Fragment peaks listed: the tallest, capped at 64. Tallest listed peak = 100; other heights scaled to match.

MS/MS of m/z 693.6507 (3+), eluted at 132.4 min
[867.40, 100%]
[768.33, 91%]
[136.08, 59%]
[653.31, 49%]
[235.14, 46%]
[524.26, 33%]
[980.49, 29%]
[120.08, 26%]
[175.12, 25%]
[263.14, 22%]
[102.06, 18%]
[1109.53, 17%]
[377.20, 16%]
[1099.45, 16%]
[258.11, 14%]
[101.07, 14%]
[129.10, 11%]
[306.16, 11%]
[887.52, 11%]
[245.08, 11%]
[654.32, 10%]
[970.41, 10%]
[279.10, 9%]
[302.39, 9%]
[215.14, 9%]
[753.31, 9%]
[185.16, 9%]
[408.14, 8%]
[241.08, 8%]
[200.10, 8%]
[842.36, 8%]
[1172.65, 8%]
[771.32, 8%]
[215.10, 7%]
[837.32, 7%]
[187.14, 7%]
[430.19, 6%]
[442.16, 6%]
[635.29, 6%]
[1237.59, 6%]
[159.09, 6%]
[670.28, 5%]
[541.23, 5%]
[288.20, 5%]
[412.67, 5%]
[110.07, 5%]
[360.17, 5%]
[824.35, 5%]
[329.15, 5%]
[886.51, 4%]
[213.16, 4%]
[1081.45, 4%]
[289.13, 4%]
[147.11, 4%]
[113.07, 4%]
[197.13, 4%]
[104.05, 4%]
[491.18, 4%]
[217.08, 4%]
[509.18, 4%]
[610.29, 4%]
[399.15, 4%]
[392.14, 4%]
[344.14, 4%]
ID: VYYDETAQEIVDEFAMR
Conf.: 0.99
Other contenders: none in contention
Formula: C92H135N21O32S
Calculated monoisotopic mass: 2077.9303 Da
Backbone bonds with an ion: 14 of 16
Measured neutral mass: 2077.930 Da
Fragment assignments:
* 101.07 = imm(Q)
* 102.06 = imm(E)
* 104.05 = imm(M)
* 120.08 = imm(F)
* 136.08 = imm(Y)
* 175.12 = y1
* 185.16 = int. IV-CO
* 200.10 = int. AQ
* 213.16 = int. IV
* 215.10 = int. VD
* 217.08 = int. DE-CO
* 235.14 = a2
* 245.08 = int. DE
* 258.11 = int. QE
* 263.14 = b2
* 279.10 = int. YD
* 289.13 = y2-NH3
* 306.16 = y2
* 329.15 = int. AQE
* 344.14 = int. VDE
* 360.17 = y3-NH3
* 377.20 = y3
* 392.14 = int. DEF
* 408.14 = int. YDE
* 430.19 = int. ETAQ
* 442.16 = int. YYD
* 509.18 = int. YDET
* 524.26 = y4
* 541.23 = b4
* 610.29 = y10-H2O 2+
* 635.29 = y5-H2O
* 653.31 = y5
* 670.28 = b5
* 753.31 = b6-H2O
* 768.33 = y6
* 771.32 = b6
* 824.35 = b7-H2O
* 842.36 = b7
* 867.40 = y7
* 970.41 = b8
* 980.49 = y8
* 1081.45 = b9-H2O
* 1099.45 = b9
* 1109.53 = y9
* 1237.59 = y10

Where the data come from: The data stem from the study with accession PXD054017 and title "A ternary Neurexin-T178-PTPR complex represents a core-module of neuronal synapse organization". Organisms in this study: Mus musculus and Rattus norvegicus. The digestion used trypsin. Fragmentation used: HCD.